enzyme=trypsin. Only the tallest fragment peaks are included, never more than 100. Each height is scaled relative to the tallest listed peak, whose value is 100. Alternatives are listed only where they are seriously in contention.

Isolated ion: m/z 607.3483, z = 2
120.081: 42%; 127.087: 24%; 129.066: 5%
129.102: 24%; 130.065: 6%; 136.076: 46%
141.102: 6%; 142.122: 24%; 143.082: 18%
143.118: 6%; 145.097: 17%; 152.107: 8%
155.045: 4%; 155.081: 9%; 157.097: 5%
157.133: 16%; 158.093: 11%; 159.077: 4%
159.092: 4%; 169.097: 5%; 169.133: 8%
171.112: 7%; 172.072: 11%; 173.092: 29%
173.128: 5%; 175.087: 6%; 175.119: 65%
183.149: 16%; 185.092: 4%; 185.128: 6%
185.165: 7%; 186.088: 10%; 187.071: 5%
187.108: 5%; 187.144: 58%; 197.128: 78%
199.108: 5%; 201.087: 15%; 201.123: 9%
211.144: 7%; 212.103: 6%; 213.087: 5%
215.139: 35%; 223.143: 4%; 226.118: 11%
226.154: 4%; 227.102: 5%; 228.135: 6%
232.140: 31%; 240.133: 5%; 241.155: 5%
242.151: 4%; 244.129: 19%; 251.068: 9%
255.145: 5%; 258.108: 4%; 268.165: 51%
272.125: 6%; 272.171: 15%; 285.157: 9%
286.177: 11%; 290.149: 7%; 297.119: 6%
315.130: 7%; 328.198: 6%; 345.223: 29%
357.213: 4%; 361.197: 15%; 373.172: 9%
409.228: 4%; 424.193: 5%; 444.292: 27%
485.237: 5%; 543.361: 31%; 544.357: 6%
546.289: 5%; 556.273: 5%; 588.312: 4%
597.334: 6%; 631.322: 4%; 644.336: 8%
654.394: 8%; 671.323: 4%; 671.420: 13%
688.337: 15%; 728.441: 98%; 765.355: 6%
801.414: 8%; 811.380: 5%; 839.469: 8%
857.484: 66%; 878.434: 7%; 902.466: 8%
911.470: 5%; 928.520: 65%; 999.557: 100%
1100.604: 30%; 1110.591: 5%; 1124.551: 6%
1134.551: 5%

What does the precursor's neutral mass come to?
Take the m/z, subtract 1.00728, multiply what remains by 2, and you get 1212.682 Da.

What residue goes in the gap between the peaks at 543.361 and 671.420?
The distance between the peaks is 128.059, which fits the residue mass of glutamine (Q), 128.059.

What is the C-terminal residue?
Arginine, written R.

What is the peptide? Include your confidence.
  ITAAEGQVVLGR - very strong, 99%

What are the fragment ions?
143.08 is int(AA) | 143.12 is int(LG-CO) | 145.10 is int(TA-CO) | 155.08 is int(TA-H2O) | 158.09 is y1-NH3 | 159.08 is int(EG-CO) | 171.11 is int(LG) | 173.09 is int(TA) | 175.12 is y1 | 186.09 is int(GQ) | 187.07 is int(EG) | 187.14 is a2 | 197.13 is b2-H2O | 201.09 is int(AE) | 215.14 is b2 | 226.12 is int(TAA-H2O) | 228.14 is int(QV) | 232.14 is y2 | 244.13 is int(TAA) | 258.11 is int(AEG) | 268.17 is b3-H2O | 272.13 is int(AAE) | 285.16 is int(GQV) | 286.18 is b3 | 297.12 is int(EGQ-H2O) | 315.13 is int(EGQ) | 328.20 is y3-NH3 | 345.22 is y3 | 357.21 is b4 | 373.17 is int(TAAE) | 444.29 is y4 | 543.36 is y5 | 654.39 is y6-NH3 | 671.42 is y6 | 728.44 is y7 | 839.47 is y8-H2O | 857.48 is y8 | 928.52 is y9 | 999.56 is y10 | 1100.60 is y11

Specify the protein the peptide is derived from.
PPM-type phosphatase domain-containing protein (PTSG_09303, F2UM88, Salpingoeca rosetta), residues 141 to 152.

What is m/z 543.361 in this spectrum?
The signal at m/z 543.361 is annotated y5: the last 5 residues (VVLGR), charge 1+.